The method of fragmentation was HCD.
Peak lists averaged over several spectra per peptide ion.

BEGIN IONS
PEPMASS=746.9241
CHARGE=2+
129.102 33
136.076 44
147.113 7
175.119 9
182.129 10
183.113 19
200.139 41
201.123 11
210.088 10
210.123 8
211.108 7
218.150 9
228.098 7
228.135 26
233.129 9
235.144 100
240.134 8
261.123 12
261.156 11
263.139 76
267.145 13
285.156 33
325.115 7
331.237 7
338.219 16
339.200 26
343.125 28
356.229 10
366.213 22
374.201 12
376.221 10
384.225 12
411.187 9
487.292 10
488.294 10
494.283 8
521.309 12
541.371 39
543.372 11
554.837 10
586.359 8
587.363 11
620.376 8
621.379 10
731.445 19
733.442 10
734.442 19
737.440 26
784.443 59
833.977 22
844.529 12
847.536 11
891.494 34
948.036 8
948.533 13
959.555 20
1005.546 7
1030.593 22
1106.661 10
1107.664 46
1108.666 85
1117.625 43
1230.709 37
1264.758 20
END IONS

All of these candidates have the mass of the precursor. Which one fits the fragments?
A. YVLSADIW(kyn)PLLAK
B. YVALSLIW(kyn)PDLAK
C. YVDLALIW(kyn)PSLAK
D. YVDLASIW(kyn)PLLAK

The answer is YVLSADIW(kyn)PLLAK, option A. Counting the matched b and y ions gives 12 for A, 6 for B, 5 for C and 9 for D.

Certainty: almost certain, 99%
Assignments: 147.11 (y_1), 218.15 (y_2), 331.24 (y_3), 541.37 (y_5), 731.45 (y_6), 844.53 (y_7), 959.56 (y_8), 1030.59 (y_9), 1117.63 (y_10), 1230.71 (y_11), 263.14 (b_2), 376.22 (b_3), 129.10 (y_1-18), 200.14 (y_2-18), 201.12 (y_2-17), 235.14 (a_2), 136.08 (immonium Y)